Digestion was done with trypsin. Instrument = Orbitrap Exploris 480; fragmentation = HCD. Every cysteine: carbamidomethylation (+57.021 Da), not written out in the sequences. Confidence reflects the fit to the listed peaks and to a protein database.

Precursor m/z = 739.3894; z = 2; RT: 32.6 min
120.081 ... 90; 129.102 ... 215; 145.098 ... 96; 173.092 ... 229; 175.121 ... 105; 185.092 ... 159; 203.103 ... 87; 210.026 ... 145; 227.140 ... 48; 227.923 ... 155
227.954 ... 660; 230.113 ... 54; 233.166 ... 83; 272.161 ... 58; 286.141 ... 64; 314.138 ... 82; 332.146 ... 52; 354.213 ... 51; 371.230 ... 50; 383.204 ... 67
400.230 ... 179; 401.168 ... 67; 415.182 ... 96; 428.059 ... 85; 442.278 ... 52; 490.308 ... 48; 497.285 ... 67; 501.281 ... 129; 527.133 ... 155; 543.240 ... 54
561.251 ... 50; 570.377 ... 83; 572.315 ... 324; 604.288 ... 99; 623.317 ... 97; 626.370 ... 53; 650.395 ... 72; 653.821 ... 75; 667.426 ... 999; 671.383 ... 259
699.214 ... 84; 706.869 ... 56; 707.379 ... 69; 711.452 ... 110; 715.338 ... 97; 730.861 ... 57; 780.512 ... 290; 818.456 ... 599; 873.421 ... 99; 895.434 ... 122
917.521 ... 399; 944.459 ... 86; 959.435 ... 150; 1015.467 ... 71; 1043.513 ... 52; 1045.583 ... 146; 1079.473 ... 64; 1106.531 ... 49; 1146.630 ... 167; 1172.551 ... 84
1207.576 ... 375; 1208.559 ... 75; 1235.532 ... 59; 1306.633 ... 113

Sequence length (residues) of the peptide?
Its length is 13 residues.

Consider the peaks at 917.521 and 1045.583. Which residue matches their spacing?
Peak-to-peak difference 128.062; matches glutamine (Q), residue mass 128.059.

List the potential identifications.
{"TTETQVFVATPQR": "confident"}

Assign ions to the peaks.
y7 818.456; y8 917.521; y5 572.315; y6 671.383; y3 400.230; y10 1146.630; b2-H2O 185.092; y9 1045.583; y4 501.281; y1 175.121; b4-H2O 415.182; imm(F) 120.081; b2 203.103; b3-H2O 314.138; y3-NH3 383.204; internal VAT 272.161; b5-H2O 543.240; b3 332.146; b5 561.251